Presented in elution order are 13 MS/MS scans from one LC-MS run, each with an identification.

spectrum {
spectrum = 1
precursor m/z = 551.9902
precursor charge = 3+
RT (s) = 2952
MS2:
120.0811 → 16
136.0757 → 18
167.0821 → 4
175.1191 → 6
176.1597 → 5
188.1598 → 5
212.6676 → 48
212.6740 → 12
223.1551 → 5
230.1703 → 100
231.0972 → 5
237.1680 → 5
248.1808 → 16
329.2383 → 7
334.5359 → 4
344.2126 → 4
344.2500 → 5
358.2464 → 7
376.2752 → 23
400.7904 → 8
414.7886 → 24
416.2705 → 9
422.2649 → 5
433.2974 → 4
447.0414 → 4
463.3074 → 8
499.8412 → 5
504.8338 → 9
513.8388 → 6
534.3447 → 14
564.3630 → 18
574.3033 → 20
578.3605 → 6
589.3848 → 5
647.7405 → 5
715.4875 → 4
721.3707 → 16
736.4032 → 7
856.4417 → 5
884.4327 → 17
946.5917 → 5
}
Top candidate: [TMT6plex]-K[TMT6plex]QLPTEHTEL (90%)
Formula: C68[13C]8H126N16[15N]2O22 | Calculated mass: 1652.9503 Da | Measured neutral mass: 1652.949 Da
Labelled peaks:
m/z 230.1703: cleaved tag
m/z 358.2464: b2++
m/z 414.7886: b3++
m/z 504.8338: b5-H2O++
m/z 513.8388: b5++
m/z 578.3605: b6++
m/z 715.4875: b2+
Likely interfering peptide: [TMT6plex]-NTEFYHIPTHSDASK[TMT6plex] (4+), giving y1+ 376.2752, y2+ 463.3074, y3+ 534.3447, b3+ 574.3033, b4+ 721.3707, y5+ 736.4032, b5+ 884.4327

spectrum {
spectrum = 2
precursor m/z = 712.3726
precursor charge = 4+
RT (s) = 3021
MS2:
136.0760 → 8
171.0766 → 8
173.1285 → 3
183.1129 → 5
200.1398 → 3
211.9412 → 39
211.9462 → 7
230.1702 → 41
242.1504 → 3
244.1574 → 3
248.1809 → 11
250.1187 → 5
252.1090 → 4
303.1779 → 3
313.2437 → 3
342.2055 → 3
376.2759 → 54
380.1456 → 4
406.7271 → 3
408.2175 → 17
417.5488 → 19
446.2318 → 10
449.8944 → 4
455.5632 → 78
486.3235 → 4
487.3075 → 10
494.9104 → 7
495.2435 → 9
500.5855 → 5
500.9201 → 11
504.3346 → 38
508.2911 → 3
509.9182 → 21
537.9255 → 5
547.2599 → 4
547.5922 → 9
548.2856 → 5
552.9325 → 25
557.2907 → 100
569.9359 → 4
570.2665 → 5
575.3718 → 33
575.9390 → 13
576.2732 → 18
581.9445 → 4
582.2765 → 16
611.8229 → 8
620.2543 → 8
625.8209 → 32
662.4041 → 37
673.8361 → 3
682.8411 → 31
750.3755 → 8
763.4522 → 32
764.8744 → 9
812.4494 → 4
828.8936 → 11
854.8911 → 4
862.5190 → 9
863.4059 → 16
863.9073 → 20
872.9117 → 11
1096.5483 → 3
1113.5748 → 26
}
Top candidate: [TMT6plex]-RAPEEVSDHNYESIQVTSAQK[TMT6plex] (99%)
Formula: C116[13C]8H198N32[15N]2O42 | Calculated mass: 2845.4612 Da | Measured neutral mass: 2845.461 Da
Labelled peaks:
m/z 136.0760: Y immonium
m/z 230.1702: cleaved tag
m/z 242.1504: int IQ
m/z 244.1574: y2-NH3++
m/z 252.1090: int HN
m/z 342.2055: b4++
m/z 376.2759: y1+
m/z 380.1456: int YES
m/z 406.7271: b5++
m/z 417.5488: b9+++
m/z 455.5632: b10+++
m/z 486.3235: y2-H2O+
m/z 487.3075: y2-NH3+
m/z 504.3346: y2+
m/z 509.9182: b11+++
m/z 548.2856: b8-H2O++
m/z 552.9325: b12+++
m/z 557.2907: b8++
m/z 575.3718: y3+
m/z 581.9445: b13+++
m/z 625.8209: b9++
m/z 662.4041: y4+
m/z 673.8361: b10-H2O++
m/z 682.8411: b10++
m/z 763.4522: y5+
m/z 812.4494: b5+
m/z 828.8936: b12++
m/z 862.5190: y6+
m/z 863.4059: b13-H2O++
m/z 863.9073: b13-H2O++ 13C
m/z 1096.5483: b8-NH3+
m/z 1113.5748: b8+

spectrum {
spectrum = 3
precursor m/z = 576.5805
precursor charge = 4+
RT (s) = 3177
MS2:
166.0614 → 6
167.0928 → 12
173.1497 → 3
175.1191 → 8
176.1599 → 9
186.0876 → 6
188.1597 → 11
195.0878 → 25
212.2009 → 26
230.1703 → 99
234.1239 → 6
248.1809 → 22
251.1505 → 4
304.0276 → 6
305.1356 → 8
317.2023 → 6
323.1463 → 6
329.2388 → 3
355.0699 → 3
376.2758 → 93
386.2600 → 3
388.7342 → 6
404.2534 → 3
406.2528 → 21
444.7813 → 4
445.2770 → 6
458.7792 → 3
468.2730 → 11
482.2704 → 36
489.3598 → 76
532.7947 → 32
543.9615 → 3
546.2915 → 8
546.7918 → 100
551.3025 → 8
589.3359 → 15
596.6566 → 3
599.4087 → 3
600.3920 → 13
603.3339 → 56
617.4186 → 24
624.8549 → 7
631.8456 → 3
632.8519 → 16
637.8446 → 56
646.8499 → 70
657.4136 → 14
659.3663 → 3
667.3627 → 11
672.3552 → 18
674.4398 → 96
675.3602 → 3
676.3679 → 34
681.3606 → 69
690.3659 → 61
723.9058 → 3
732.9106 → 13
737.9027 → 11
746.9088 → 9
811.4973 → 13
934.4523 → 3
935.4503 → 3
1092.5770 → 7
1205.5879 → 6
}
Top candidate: [TMT6plex]-SK[TMT6plex]C[Carbamidomethyl]EELSSLHGQLK[TMT6plex] (99%)
Formula: C91[13C]12H174N23[15N]3O30S | Calculated mass: 2302.2924 Da | Measured neutral mass: 2302.293 Da
Labelled peaks:
m/z 167.0928: int HG-CO
m/z 186.0876: int GQ
m/z 195.0878: int HG
m/z 230.1703: cleaved tag
m/z 251.1505: int LH
m/z 317.2023: b1+
m/z 323.1463: int HGQ
m/z 376.2758: y1+
m/z 406.2528: y5++
m/z 482.2704: b4++
m/z 489.3598: y2+
m/z 543.9615: b10+++
m/z 546.7918: b5++
m/z 599.4087: y3-H2O+
m/z 600.3920: y3-NH3+
m/z 603.3339: b6++
m/z 617.4186: y3+
m/z 637.8446: b7-H2O++
m/z 646.8499: b7++
m/z 657.4136: y4-NH3+
m/z 674.4398: y4+
m/z 681.3606: b8-H2O++
m/z 690.3659: b8++
m/z 737.9027: b9-H2O++
m/z 746.9088: b9++
m/z 811.4973: y5+
m/z 1092.5770: b5+

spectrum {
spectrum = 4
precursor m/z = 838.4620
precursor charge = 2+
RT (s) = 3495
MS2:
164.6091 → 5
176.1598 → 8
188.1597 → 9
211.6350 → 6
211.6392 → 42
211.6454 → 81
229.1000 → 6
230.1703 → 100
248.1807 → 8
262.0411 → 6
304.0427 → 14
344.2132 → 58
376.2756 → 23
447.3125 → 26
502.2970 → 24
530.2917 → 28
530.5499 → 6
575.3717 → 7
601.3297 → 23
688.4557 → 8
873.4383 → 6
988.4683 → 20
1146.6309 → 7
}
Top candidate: [TMT6plex]-NWASGQDLQAK[TMT6plex] (99%)
Formula: C68[13C]8H120N18[15N]2O22 | Calculated mass: 1674.9095 Da | Measured neutral mass: 1674.909 Da
Labelled peaks:
m/z 230.1703: cleaved tag
m/z 344.2132: b1+
m/z 376.2756: y1+
m/z 447.3125: y2+
m/z 502.2970: a2+
m/z 530.2917: b2+
m/z 575.3717: y3+
m/z 601.3297: b3+
m/z 688.4557: y4+
m/z 873.4383: b6+
m/z 988.4683: b7+
m/z 1146.6309: y9+

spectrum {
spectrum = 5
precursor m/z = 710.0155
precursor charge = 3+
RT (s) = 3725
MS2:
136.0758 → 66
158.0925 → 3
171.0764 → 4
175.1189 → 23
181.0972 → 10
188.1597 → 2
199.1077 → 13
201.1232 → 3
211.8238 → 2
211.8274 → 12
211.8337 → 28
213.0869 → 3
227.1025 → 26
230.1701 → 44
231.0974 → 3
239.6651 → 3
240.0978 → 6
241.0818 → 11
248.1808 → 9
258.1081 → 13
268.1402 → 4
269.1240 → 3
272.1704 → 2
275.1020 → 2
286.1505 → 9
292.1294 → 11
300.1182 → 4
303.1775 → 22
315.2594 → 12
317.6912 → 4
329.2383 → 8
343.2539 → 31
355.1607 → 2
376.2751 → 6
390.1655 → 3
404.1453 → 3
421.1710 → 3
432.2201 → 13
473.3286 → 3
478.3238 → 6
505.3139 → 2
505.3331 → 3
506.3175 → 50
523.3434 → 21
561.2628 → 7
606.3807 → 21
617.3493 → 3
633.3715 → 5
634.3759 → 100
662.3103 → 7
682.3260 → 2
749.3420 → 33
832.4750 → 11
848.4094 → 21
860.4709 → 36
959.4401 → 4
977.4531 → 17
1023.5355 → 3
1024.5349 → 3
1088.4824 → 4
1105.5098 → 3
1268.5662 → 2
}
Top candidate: [TMT6plex]-LYQPEYQEVSTEEQR (99%)
Formula: C90[13C]4H143N22[15N]O33 | Calculated mass: 2127.0323 Da | Measured neutral mass: 2127.025 Da
Labelled peaks:
m/z 136.0758: Y immonium
m/z 158.0925: y1-NH3+
m/z 175.1189: y1+
m/z 199.1077: int PE-CO
m/z 213.0869: int TE-H2O
m/z 227.1025: int PE
m/z 230.1701: cleaved tag
m/z 231.0974: int TE
m/z 240.0978: int QE-H2O
m/z 258.1081: int QE
m/z 286.1505: y2-NH3+
m/z 292.1294: int YQ
m/z 303.1775: y2+
m/z 315.2594: a1+
m/z 343.2539: b1+
m/z 355.1607: int QPE
m/z 390.1655: int PEY
m/z 421.1710: int EYQ
m/z 432.2201: y3+
m/z 478.3238: a2+
m/z 506.3175: b2+
m/z 561.2628: y4+
m/z 606.3807: a3+
m/z 617.3493: b3-NH3+
m/z 634.3759: b3+
m/z 662.3103: y5+
m/z 749.3420: y6+
m/z 832.4750: a5+
m/z 848.4094: y7+
m/z 860.4709: b5+
m/z 959.4401: y8-H2O+
m/z 977.4531: y8+
m/z 1023.5355: b6+
m/z 1024.5349: b6+ 13C
m/z 1088.4824: y9-NH3+
m/z 1105.5098: y9+
m/z 1268.5662: y10+

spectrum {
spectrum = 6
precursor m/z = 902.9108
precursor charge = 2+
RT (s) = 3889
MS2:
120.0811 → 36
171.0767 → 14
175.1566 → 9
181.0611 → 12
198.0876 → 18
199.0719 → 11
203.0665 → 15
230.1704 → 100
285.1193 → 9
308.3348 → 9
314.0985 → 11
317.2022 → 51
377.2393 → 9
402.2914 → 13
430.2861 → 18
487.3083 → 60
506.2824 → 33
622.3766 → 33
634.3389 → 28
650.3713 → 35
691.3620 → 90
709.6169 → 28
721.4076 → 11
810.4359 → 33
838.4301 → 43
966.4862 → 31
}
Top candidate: [TMT6plex]-FEAGGFQSSQSTENS (90%)
Formula: C73[13C]4H114N19[15N]O30 | Calculated mass: 1803.8114 Da | Measured neutral mass: 1803.807 Da
Labelled peaks:
m/z 120.0811: F immonium
m/z 203.0665: y2-NH3+
m/z 230.1704: cleaved tag
m/z 377.2393: b1+
m/z 506.2824: b2+
m/z 634.3389: b4+
m/z 691.3620: b5+
m/z 810.4359: a6+
m/z 838.4301: b6+
m/z 966.4862: b7+

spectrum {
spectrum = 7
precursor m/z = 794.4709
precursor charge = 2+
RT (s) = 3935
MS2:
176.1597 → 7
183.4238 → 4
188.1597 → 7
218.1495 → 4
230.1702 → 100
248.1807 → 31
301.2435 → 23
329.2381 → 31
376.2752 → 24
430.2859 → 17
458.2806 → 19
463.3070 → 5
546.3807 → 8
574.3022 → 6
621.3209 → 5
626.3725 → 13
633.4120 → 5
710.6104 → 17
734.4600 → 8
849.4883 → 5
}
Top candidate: [TMT6plex]-VEPAIDTSGIK[TMT6plex] (99%)
Formula: C65[13C]8H124N14[15N]2O22 | Calculated mass: 1586.9285 Da | Measured neutral mass: 1586.927 Da
Labelled peaks:
m/z 230.1702: cleaved tag
m/z 301.2435: a1+
m/z 329.2381: b1+
m/z 376.2752: y1+
m/z 430.2859: a2+
m/z 458.2806: b2+
m/z 546.3807: y3+
m/z 626.3725: b4+
m/z 633.4120: y4+
m/z 734.4600: y5+
m/z 849.4883: y6+

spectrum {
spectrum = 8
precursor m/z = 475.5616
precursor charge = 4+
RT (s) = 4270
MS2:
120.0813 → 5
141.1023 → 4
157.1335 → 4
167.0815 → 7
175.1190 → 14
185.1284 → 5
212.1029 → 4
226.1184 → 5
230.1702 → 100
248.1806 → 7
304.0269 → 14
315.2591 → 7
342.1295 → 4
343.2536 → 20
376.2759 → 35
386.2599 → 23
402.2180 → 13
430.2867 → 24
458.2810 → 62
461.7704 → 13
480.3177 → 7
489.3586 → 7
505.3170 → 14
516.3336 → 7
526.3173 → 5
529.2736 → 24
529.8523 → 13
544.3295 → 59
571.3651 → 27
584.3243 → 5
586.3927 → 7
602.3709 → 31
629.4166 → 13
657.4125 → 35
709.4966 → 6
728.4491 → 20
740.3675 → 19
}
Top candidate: [TMT6plex]-LSNLALVK[TMT6plex]PEK[TMT6plex] (99%)
Formula: C79[13C]12H158N17[15N]3O22 | Calculated mass: 1898.2173 Da | Measured neutral mass: 1898.217 Da
Labelled peaks:
m/z 157.1335: int LA-CO
m/z 185.1284: int LA
m/z 230.1702: cleaved tag
m/z 315.2591: a1+
m/z 343.2536: b1+
m/z 376.2759: y1+
m/z 430.2867: b2+
m/z 480.3177: y4++
m/z 505.3170: y2+
m/z 516.3336: a3+
m/z 526.3173: b3-H2O+
m/z 529.8523: y5++
m/z 544.3295: b3+
m/z 586.3927: y6++
m/z 602.3709: y3+
m/z 629.4166: a4+
m/z 657.4125: b4+
m/z 728.4491: b5+

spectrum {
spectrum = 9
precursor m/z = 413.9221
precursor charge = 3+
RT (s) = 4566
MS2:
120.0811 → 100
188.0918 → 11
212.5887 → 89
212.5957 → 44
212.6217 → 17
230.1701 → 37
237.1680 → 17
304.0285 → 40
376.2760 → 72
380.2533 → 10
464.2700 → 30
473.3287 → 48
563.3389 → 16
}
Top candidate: [TMT6plex]-FSVGFPK[TMT6plex] (95%)
Formula: C55[13C]8H96N10[15N]2O13 | Calculated mass: 1238.7429 Da | Measured neutral mass: 1238.744 Da
Labelled peaks:
m/z 120.0811: F immonium
m/z 230.1701: cleaved tag
m/z 237.1680: y2++
m/z 376.2760: y1+
m/z 464.2700: b2+
m/z 473.3287: y2+
m/z 563.3389: b3+

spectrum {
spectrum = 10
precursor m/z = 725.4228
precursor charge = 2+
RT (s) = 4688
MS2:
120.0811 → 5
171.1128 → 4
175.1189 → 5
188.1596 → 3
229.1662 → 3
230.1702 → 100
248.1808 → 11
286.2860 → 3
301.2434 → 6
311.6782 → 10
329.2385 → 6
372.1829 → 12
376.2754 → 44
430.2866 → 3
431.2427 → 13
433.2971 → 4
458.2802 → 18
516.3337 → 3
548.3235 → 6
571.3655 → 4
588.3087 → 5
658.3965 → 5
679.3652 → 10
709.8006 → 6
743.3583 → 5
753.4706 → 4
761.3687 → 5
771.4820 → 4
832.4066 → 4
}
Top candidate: [TMT6plex]-VELSLMGDK[TMT6plex] (99%)
Formula: C58[13C]8H114N12[15N]2O19S | Calculated mass: 1448.8314 Da | Measured neutral mass: 1448.831 Da
Labelled peaks:
m/z 230.1702: cleaved tag
m/z 301.2434: a1+
m/z 329.2385: b1+
m/z 376.2754: y1+
m/z 430.2866: a2+
m/z 431.2427: y6-H2O++
m/z 458.2802: b2+
m/z 548.3235: y3+
m/z 571.3655: b3+
m/z 658.3965: b4+
m/z 679.3652: y4+
m/z 753.4706: b5-H2O+
m/z 771.4820: b5+

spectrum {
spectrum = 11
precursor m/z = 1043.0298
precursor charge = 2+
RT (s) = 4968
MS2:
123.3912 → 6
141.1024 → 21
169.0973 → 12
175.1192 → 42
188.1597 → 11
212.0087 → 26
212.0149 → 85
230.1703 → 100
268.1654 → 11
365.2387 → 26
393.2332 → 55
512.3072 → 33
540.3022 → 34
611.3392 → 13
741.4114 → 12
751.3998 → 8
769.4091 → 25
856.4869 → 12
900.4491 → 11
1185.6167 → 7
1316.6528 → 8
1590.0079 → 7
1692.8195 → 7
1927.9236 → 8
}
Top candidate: [TMT6plex]-YFAGTMAEETAPAVLER (90%)
Formula: C90[13C]4H146N21[15N]O29S | Calculated mass: 2084.0451 Da | Measured neutral mass: 2084.045 Da
Labelled peaks:
m/z 141.1024: int AP-CO
m/z 169.0973: int AP
m/z 175.1192: y1+
m/z 230.1703: cleaved tag
m/z 268.1654: int PAV
m/z 365.2387: a1+
m/z 393.2332: b1+
m/z 512.3072: a2+
m/z 540.3022: b2+
m/z 611.3392: b3+
m/z 741.4114: a5+
m/z 751.3998: b5-H2O+
m/z 769.4091: b5+
m/z 856.4869: y8+
m/z 900.4491: b6+
m/z 1185.6167: y11+
m/z 1316.6528: y12+
m/z 1692.8195: y16+

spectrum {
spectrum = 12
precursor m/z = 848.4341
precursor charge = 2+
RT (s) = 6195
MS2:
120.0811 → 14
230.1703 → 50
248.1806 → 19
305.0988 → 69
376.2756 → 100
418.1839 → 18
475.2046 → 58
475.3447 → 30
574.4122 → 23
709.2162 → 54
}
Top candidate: [Acetyl]-MMLGAEGGEGFVVK[TMT6plex] (90%)
Formula: C72[13C]4H123N16[15N]O22S2 | Calculated mass: 1694.8575 Da | Measured neutral mass: 1694.854 Da
Labelled peaks:
m/z 120.0811: F immonium
m/z 230.1703: cleaved tag
m/z 305.0988: b2+
m/z 376.2756: y1+
m/z 418.1839: b3+
m/z 475.2046: b4+
m/z 475.3447: y2+
m/z 574.4122: y3+

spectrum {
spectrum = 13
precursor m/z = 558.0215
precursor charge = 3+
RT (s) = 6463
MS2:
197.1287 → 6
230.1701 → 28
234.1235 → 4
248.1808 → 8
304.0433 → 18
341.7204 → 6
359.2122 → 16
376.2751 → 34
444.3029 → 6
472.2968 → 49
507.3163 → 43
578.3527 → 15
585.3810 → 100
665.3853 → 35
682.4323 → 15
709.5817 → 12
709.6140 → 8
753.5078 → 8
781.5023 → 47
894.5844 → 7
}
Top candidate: [TMT6plex]-ELLPVLISAMK[TMT6plex] (99%)
Formula: C72[13C]8H140N14[15N]2O19S | Calculated mass: 1671.0410 Da | Measured neutral mass: 1671.043 Da
Labelled peaks:
m/z 197.1287: int PV
m/z 230.1701: cleaved tag
m/z 359.2122: b1+
m/z 376.2751: y1+
m/z 444.3029: a2+
m/z 472.2968: b2+
m/z 507.3163: y2+
m/z 578.3527: y3+
m/z 585.3810: b3+
m/z 665.3853: y4+
m/z 682.4323: b4+
m/z 753.5078: a5+
m/z 781.5023: b5+
m/z 894.5844: b6+

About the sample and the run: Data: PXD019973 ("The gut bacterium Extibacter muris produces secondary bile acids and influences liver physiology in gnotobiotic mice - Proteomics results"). The sample comes from Mus musculus. Liver lysed in urea/CHAPS buffer, desalted, TMT-10-plex labelled; nano-UPLC (C18, 150 min gradient) on Q Exactive HF; search against mouse UniProt in ProteomeDiscoverer 2.2. The sample: material: liver. The proteins had been digested by trypsin. Instrument used: Q Exactive HF.